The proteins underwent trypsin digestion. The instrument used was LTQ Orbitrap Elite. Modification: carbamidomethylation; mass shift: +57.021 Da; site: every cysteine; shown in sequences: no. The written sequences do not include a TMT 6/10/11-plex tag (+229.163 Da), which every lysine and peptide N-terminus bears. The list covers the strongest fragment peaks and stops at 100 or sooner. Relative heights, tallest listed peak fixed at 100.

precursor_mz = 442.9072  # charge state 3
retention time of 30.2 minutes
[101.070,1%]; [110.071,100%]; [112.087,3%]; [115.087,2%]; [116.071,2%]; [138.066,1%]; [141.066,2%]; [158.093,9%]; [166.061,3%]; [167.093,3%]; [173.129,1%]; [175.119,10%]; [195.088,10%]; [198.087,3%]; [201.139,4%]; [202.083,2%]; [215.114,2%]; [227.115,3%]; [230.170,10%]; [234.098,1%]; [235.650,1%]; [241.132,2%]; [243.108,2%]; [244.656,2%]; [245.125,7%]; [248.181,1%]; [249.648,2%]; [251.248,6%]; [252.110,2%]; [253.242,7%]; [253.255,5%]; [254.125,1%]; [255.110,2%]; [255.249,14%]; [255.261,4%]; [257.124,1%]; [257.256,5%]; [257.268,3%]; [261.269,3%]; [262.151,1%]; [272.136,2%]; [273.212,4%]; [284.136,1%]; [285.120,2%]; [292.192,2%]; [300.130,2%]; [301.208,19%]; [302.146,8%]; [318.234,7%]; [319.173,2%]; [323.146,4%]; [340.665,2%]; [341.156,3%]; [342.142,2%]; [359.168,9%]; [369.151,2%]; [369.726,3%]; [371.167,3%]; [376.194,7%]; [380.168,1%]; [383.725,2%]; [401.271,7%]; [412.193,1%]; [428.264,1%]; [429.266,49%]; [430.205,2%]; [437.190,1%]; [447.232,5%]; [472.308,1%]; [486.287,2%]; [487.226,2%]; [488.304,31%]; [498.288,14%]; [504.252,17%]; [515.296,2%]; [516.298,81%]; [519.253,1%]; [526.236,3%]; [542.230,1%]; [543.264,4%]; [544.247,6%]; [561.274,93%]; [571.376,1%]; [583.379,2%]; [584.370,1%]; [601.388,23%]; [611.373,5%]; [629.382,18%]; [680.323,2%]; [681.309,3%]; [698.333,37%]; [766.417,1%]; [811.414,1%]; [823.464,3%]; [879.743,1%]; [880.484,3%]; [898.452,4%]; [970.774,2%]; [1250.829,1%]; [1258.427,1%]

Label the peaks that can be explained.
101.070 [imm Q] | 110.071 [imm H] | 112.087 [imm R-NH3] | 158.093 [y1-NH3] | 167.093 [int HG-CO] | 175.119 [y1] | 195.088 [int HG] | 202.083 [int GGS] | 215.114 [y5-H2O^2] | 230.170 [cleaved tag] | 243.108 [int GGAG] | 245.125 [y2-NH3] | 252.110 [int HGG] | 262.151 [y2] | 272.136 [y7-H2O^2] | 273.212 [a1] | 301.208 [b1] | 302.146 [y3-NH3] | 319.173 [y3] | 323.146 [int HGGA] | 340.665 [y8-H2O^2] | 341.156 [y8-NH3^2] | 359.168 [y4-NH3] | 376.194 [y4] | 383.725 [b5^2] | 401.271 [a2] | 429.266 [b2] | 430.205 [y5-NH3] | 447.232 [y5] | 487.226 [y6-NH3] | 488.304 [a3] | 498.288 [b3-H2O] | 504.252 [y6] | 516.298 [b3] | 543.264 [y7-H2O] | 544.247 [y7-NH3] | 561.274 [y7] | 601.388 [a4] | 611.373 [b4-H2O] | 629.382 [b4] | 680.323 [y8-H2O] | 681.309 [y8-NH3] | 698.333 [y8] | 811.414 [y9] | 823.464 [b6] | 880.484 [b7] | 898.452 [y10]

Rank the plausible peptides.
AQSIHGGAGGSR
Confidence: 0.99

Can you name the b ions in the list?
b1, b2, b3, b4, b5, b6 and b7.

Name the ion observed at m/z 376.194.
For m/z 376.194, the assignment is y4: the last 4 residues (GGSR), charge 1+.